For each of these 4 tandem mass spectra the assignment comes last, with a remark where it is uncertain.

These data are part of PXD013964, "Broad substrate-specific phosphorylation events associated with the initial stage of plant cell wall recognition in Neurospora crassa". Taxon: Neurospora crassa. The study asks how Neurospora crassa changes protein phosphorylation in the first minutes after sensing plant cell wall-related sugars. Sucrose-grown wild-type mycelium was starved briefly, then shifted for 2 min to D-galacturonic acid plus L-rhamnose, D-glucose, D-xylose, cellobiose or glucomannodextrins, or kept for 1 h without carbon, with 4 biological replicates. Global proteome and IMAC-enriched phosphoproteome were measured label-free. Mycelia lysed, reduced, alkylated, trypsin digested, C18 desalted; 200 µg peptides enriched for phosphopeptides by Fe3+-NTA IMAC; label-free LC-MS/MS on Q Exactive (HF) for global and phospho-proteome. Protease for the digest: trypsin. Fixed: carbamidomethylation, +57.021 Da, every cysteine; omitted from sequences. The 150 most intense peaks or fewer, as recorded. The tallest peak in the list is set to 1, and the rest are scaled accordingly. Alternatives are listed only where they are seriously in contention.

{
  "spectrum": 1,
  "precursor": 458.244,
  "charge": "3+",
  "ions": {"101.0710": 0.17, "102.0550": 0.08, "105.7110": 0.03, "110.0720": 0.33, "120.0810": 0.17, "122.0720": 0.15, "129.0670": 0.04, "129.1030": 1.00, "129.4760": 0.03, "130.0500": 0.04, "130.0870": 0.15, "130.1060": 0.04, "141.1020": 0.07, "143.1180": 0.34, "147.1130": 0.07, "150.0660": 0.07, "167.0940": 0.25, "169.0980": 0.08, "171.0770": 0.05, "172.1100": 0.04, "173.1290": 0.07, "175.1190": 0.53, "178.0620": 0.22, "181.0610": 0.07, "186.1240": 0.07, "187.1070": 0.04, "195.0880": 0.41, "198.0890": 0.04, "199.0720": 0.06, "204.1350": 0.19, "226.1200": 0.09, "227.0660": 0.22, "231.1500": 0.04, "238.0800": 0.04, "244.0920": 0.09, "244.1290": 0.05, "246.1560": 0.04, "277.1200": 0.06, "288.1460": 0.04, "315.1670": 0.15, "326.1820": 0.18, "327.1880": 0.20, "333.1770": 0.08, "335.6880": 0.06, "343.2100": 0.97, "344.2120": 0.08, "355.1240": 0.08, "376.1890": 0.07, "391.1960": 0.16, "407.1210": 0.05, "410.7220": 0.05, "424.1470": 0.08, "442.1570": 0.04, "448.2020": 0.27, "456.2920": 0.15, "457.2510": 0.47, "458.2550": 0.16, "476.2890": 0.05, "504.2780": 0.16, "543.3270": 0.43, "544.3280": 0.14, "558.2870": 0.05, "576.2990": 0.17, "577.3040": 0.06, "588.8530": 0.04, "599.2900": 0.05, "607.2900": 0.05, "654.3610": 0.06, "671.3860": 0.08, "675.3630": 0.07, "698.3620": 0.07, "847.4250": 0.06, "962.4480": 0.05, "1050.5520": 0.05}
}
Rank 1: GHKFEVVKDEGK (very high, 99%)
What each peak is: imm. E (102.0550) | imm. H (110.0720) | imm. F (120.0810) | y1-H2O (129.1030) | y1-NH3 (130.0870) | y1 (147.1130) | y3²⁺ (167.0940) | y2-H2O (186.1240) | y2-NH3 (187.1070) | b2 (195.0880) | y2 (204.1350) | y3-H2O (315.1670) | y3 (333.1770) | int. FEV (376.1890) | y4 (448.2020) | int. KFEV (504.2780) | y5-H2O (558.2870) | y5 (576.2990) | y5 isotope (577.3040) | b5 (599.2900) | y6 (675.3630) | b6 (698.3620) | y9 (1050.5520)

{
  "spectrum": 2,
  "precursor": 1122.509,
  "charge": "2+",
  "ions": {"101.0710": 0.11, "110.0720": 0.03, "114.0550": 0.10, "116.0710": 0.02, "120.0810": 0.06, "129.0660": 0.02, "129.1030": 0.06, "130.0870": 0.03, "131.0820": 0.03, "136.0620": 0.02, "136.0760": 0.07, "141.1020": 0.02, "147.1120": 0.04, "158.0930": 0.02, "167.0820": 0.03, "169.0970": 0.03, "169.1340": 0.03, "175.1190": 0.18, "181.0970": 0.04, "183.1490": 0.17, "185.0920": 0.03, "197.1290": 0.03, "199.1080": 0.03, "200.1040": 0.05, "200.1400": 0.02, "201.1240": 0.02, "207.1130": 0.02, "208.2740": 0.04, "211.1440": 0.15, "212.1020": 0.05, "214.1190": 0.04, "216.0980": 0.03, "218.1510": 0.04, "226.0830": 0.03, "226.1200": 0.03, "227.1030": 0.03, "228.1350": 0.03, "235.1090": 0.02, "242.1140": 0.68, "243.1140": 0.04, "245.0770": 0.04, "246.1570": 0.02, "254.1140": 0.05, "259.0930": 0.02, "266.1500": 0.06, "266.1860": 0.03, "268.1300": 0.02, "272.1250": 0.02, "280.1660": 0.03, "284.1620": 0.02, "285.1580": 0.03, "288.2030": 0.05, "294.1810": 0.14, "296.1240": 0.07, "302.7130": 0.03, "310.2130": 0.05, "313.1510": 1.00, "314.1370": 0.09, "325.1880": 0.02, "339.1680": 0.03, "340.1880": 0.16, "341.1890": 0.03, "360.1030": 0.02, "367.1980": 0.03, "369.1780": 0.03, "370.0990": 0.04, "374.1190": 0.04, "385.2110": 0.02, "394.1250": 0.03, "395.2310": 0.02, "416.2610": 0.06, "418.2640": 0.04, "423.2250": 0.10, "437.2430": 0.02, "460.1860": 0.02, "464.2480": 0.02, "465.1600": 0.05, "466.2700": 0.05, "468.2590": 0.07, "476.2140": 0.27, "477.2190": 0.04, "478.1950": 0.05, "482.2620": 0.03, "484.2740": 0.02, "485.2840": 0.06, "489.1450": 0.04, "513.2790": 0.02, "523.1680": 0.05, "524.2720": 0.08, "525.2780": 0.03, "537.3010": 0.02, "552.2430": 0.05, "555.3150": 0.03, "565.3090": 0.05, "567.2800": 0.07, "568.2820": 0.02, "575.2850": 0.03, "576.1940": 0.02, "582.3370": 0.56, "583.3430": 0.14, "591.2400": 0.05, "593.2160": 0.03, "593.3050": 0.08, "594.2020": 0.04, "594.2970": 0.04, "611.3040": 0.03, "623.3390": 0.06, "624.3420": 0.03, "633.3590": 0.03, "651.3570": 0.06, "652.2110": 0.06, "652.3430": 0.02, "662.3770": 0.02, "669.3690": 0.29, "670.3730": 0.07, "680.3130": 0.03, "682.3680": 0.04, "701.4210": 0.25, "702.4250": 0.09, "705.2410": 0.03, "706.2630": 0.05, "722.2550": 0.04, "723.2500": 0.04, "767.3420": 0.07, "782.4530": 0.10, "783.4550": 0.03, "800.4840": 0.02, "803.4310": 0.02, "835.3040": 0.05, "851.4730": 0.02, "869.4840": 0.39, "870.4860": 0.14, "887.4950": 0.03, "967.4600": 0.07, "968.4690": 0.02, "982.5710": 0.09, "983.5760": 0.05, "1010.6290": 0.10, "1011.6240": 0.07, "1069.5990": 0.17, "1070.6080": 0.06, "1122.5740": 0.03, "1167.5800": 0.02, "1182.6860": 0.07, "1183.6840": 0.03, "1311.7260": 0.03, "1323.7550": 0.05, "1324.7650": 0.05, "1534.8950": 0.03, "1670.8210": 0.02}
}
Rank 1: [Acetyl]-AQAYDDEELSISLSPS[Phospho]QIR (very high, 99%)
What each peak is: imm. Q (101.0710) | b1 (114.0550) | imm. Y (136.0760) | y1-NH3 (158.0930) | int. SP-H2O (167.0820) | y1 (175.1190) | int. SP (185.0920) | int. QA (200.1040) | int. LS (201.1240) | int. AY-CO (207.1130) | a2 (214.1190) | int. AY (235.1090) | b2 (242.1140) | int. DE (245.0770) | int. EE (259.0930) | a3 (285.1580) | y2 (288.2030) | b3-NH3 (296.1240) | b3 (313.1510) | int. DDE (360.1030) | int. DEE (374.1190) | int. SLSP (385.2110) | int. YDD (394.1250) | y3 (416.2610) | int. AYDD (465.1600) | b4 (476.2140) | b4 isotope (477.2190) | int. QAYD (478.1950) | y4-H3PO4 (485.2840) | int. DDEE (489.1450) | int. YDDE (523.1680) | y10-H2O²⁺ (575.2850) | y5-H3PO4 (582.3370) | y5-H3PO4 isotope (583.3430) | b5 (591.2400) | y6-H3PO4 (669.3690) | y6-H3PO4 isotope (670.3730) | y5 (680.3130) | b6 (706.2630) | y6 (767.3420) | y7-H3PO4 (782.4530) | y7-H3PO4 isotope (783.4550) | b7 (835.3040) | y8-H3PO4 (869.4840) | y8-H3PO4 isotope (870.4860) | y8 (967.4600) | y8 isotope (968.4690) | y9-H3PO4 (982.5710) | y9-H3PO4 isotope (983.5760) | y10-H3PO4 (1069.5990) | y10-H3PO4 isotope (1070.6080) | y10 (1167.5800) | y11-H3PO4 (1182.6860) | y11-H3PO4 isotope (1183.6840) | y12-H3PO4 (1311.7260) | y15-H3PO4 (1670.8210)

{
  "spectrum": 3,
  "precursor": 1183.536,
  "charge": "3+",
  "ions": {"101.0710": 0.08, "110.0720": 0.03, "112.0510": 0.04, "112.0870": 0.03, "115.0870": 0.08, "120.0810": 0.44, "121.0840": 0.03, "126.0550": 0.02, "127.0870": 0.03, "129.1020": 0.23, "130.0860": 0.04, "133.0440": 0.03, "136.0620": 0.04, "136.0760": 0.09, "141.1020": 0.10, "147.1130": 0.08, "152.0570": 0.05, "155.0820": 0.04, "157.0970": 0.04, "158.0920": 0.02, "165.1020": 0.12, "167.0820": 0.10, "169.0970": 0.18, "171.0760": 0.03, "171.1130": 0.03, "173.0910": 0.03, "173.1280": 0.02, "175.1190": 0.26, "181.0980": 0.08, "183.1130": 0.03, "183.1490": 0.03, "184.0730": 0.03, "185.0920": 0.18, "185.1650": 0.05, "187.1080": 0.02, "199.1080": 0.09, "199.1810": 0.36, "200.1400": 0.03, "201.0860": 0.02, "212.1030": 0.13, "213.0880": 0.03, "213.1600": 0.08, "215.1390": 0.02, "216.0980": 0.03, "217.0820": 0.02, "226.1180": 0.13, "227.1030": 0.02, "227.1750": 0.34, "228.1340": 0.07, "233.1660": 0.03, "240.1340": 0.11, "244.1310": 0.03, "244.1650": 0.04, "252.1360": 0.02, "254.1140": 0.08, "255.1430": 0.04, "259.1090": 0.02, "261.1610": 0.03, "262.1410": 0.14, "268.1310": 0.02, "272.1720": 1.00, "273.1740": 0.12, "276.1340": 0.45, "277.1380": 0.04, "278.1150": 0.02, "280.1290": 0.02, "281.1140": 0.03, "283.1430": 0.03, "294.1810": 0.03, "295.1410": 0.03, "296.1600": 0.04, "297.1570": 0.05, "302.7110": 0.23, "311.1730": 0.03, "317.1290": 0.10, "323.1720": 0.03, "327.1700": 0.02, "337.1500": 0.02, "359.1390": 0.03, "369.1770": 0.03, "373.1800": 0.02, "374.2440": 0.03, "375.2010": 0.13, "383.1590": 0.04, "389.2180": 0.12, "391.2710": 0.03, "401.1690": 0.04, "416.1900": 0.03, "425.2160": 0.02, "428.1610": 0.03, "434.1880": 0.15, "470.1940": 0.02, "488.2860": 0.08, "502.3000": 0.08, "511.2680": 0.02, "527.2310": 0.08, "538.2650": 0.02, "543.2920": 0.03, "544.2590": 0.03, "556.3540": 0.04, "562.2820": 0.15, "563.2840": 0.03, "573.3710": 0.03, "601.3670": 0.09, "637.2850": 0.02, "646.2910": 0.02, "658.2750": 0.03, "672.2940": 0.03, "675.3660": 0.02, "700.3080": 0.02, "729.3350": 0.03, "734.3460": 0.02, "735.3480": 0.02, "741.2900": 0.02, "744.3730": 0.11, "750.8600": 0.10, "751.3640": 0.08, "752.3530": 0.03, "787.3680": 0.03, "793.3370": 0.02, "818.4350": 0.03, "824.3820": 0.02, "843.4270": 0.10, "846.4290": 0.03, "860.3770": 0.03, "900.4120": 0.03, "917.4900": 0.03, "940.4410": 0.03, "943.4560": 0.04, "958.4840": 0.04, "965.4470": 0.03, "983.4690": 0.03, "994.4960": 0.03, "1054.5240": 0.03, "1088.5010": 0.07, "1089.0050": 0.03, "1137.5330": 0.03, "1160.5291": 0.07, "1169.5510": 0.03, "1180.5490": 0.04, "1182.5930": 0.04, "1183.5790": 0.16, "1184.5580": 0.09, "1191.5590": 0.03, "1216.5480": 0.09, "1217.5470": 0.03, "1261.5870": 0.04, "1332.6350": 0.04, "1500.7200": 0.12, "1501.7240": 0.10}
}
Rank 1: LIFQVCGVSSPSPSSESSTPAATSDDVS[Phospho]IKGDDK (moderate, 70%) or LIFQVCGVSSPSPSSESSTPAATS[Phospho]DDVSIKGDDK (very low, 25%)
The doubt is over which residue is modified.
What each peak is for the leading candidate: imm. Q (101.0710) | imm. F (120.0810) | imm. F isotope (121.0840) | y1-H2O (129.1020) | y1-NH3 (130.0860) | imm. C(cam) (133.0440) | y1 (147.1130) | a2 (199.1810) | b2 (227.1750) | int. PAA (240.1340) | y2-H2O (244.1310) | y2 (262.1410) | int. VCG (317.1290) | int. SPSP (369.1770) | b3 (374.2440) | int. FQV (375.2010) | int. IFQ (389.2180) | int. PSSE (401.1690) | y4 (434.1880) | int. IFQV (488.2860) | b4 (502.3000) | y5 (562.2820) | y5 isotope (563.2840) | a5 (573.3710) | b5 (601.3670) | y6 (675.3660) | b6-NH3 (744.3730) | y15-H3PO4²⁺ (750.8600) | y15-H3PO4²⁺ isotope (751.3640) | b8 (917.4900) | y9-H3PO4 (958.4840) | y22-H3PO4²⁺ (1088.5010) | y22-H3PO4²⁺ isotope (1089.0050) | y11-H3PO4 (1160.5291) | y24-H3PO4²⁺ (1180.5490) | y12-H3PO4 (1261.5870) | y13-H3PO4 (1332.6350) | y15-H3PO4 (1500.7200) | y15-H3PO4 isotope (1501.7240)

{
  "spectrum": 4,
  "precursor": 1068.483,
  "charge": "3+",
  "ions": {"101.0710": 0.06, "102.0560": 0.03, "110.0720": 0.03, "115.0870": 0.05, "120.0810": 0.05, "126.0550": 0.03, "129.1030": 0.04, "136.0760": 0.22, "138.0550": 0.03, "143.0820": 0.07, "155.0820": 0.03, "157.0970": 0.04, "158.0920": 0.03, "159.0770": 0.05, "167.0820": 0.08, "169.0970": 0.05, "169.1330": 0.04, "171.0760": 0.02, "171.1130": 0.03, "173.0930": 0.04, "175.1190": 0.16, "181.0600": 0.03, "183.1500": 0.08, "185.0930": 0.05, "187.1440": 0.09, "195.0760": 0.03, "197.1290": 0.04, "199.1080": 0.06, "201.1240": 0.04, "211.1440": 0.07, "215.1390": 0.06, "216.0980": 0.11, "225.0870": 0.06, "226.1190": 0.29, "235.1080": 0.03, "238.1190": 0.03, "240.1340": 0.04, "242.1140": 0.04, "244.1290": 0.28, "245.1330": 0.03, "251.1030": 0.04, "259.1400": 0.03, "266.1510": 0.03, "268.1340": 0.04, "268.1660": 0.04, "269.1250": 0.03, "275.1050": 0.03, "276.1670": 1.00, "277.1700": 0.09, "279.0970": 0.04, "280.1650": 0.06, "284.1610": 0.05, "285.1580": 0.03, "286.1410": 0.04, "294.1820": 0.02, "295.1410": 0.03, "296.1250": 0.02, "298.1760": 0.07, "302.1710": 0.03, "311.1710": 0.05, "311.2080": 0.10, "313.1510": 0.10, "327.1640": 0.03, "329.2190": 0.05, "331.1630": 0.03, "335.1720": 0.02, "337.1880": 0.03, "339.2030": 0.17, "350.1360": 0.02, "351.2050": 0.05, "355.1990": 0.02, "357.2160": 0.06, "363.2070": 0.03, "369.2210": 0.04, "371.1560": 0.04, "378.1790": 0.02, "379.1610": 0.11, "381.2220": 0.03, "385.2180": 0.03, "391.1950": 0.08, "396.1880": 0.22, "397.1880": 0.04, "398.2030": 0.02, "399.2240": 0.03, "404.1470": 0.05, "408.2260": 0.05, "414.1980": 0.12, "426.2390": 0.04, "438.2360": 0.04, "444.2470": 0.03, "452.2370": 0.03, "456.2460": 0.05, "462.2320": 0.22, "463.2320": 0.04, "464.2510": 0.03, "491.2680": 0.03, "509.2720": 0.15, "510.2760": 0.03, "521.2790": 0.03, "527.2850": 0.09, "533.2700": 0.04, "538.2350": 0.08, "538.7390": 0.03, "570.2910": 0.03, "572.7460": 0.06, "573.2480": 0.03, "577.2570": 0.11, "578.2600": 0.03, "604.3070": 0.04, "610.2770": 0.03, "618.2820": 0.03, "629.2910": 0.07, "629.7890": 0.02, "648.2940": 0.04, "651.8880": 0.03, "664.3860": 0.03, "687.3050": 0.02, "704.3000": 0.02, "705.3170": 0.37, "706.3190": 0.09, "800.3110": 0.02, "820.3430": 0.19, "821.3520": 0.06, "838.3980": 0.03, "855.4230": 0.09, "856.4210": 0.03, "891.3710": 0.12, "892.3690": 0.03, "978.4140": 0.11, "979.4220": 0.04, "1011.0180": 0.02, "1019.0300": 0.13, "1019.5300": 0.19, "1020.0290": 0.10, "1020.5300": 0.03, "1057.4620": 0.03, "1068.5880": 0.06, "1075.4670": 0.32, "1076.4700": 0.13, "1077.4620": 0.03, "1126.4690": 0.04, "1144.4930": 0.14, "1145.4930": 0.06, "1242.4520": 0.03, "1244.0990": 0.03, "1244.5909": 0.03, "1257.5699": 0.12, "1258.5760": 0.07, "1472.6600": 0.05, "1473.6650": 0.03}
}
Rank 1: AATISTPLSASNGLDYASQLS[Phospho]PSADGADADTR (very high, 99%)
What each peak is: imm. Q (101.0710) | a2 (115.0870) | imm. Y (136.0760) | b2 (143.0820) | int. AT-H2O (155.0820) | int. PS-CO (157.0970) | y1-NH3 (158.0920) | int. SA (159.0770) | int. PS-H2O (167.0820) | int. GL (171.1130) | int. AT (173.0930) | y1 (175.1190) | int. PL-CO (183.1500) | int. PS (185.0930) | int. TI-CO (187.1440) | int. TI-H2O (197.1290) | int. TP (199.1080) | int. IS (201.1240) | int. PL (211.1440) | int. TI (215.1390) | int. SQ (216.0980) | b3-H2O (226.1190) | int. YA (235.1080) | b3 (244.1290) | b3 isotope (245.1330) | int. DY-CO (251.1030) | y2-NH3 (259.1400) | y2 (276.1670) | y2 isotope (277.1700) | int. DY (279.0970) | int. PLS-H2O (280.1650) | int. TIS-H2O (284.1610) | int. NGL (285.1580) | int. STP (286.1410) | int. PLS (298.1760) | int. TIS (302.1710) | a4 (329.2190) | b4-H2O (339.2030) | int. DYA (350.1360) | b4 (357.2160) | int. PSAD (371.1560) | y3 (391.1950) | int. ISTP (399.2240) | b5-H2O (426.2390) | b5 (444.2470) | int. PLSAS (456.2460) | y4 (462.2320) | y4 isotope (463.2320) | b6-H2O (527.2850) | y11²⁺ (538.2350) | y11²⁺ isotope (538.7390) | int. PLSASN (570.2910) | y12-H3PO4²⁺ (572.7460) | y12-H3PO4²⁺ isotope (573.2480) | y5 (577.2570) | y5 isotope (578.2600) | y13-H3PO4²⁺ (629.2910) | y13-H3PO4²⁺ isotope (629.7890) | y6 (648.2940) | y7-H2O (687.3050) | y7 (705.3170) | y7 isotope (706.3190) | y8 (820.3430) | y8 isotope (821.3520) | y9 (891.3710) | y9 isotope (892.3690) | y10 (978.4140) | y10 isotope (979.4220) | y11-H2O (1057.4620) | y11 (1075.4670) | y11 isotope (1076.4700) | y12-H3PO4 (1144.4930) | y12-H3PO4 isotope (1145.4930) | y12 (1242.4520) | y13-H3PO4 (1257.5699) | y13-H3PO4 isotope (1258.5760) | y15-H3PO4 (1472.6600) | y15-H3PO4 isotope (1473.6650)